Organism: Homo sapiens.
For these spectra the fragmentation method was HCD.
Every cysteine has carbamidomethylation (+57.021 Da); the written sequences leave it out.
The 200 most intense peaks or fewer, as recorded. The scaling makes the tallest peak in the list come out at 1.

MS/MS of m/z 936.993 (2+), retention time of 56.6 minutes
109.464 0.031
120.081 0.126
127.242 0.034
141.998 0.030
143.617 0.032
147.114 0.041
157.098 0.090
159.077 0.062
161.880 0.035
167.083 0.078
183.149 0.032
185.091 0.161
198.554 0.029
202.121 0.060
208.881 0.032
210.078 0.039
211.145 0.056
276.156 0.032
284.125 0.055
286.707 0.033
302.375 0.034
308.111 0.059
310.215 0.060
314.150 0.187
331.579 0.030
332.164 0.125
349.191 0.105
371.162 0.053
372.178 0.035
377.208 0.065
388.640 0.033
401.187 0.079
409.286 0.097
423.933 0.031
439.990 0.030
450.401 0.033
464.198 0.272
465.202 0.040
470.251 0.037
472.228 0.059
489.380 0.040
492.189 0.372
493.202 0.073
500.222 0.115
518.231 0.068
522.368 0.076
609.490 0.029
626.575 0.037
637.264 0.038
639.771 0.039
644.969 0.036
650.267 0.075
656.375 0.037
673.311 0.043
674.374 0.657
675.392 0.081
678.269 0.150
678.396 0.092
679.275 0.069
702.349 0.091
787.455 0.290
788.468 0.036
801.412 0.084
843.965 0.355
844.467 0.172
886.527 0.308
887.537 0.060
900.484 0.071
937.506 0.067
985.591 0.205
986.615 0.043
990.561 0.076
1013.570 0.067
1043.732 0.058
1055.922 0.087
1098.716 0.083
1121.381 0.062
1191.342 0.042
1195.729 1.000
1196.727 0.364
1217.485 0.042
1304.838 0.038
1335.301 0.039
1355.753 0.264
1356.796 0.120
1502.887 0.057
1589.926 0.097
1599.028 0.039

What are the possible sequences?
N(+0.98)APSFCPLVVLPSLTEK
ID confidence: confident

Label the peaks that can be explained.
120.081: imm. F, 147.114: y(1), 157.098: int PS-CO, 159.077: a(2), 167.083: int PS-H2O, 183.149: int PL-CO, 185.091: int PS, 211.145: int PL, 276.156: y(2), 284.125: b(3), 310.215: int PLV, 314.150: int PSF-H2O, 332.164: int PSF, 371.162: b(4), 377.208: y(3), 500.222: b(5)-H2O, 518.231: b(5), 522.368: int PLVVL, 656.375: y(6)-H2O, 674.374: y(6), 678.269: b(6), 678.396: y(12)++, 679.275: b(6) isotope, 787.455: y(7), 843.965: y(15)++, 844.467: y(15)++ isotope, 886.527: y(8), 887.537: y(8) isotope, 985.591: y(9), 1195.729: y(11), 1196.727: y(11) isotope, 1355.753: y(12)

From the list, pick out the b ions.
b3, b4, b5 and b6.